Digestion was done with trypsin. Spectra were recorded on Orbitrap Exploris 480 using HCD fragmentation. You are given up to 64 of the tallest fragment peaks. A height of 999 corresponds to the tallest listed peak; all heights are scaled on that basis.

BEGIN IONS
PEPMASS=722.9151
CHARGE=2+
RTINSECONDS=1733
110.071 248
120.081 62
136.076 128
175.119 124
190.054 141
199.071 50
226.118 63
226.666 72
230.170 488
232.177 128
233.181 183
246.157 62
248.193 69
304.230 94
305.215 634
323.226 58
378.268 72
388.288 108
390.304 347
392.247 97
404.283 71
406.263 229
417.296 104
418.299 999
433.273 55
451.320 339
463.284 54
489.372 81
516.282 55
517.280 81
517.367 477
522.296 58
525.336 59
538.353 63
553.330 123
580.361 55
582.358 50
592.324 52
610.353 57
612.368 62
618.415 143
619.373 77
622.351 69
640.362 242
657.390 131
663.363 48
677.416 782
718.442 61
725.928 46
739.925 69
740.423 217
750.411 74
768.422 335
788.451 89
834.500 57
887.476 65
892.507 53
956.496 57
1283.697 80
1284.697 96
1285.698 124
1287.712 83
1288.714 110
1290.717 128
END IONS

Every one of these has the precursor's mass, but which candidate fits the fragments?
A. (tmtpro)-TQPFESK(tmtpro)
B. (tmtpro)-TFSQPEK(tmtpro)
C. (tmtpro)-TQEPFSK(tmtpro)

B; (tmtpro)-TFSQPEK(tmtpro). Matched b and y fragment ions: 3 for A, 8 for B and 4 for C.

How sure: 0.99
Fragment ions:
m/z 120.081: imm. F
m/z 305.215: whole tag
m/z 378.268: a1
m/z 406.263: b1
m/z 451.320: y1
m/z 525.336: a2
m/z 553.330: b2
m/z 580.361: y2
m/z 612.368: a3
m/z 622.351: b3-H2O
m/z 640.362: b3
m/z 677.416: y3
m/z 740.423: a4
m/z 750.411: b4-H2O
m/z 768.422: b4
m/z 788.451: y4-NH3
m/z 892.507: y5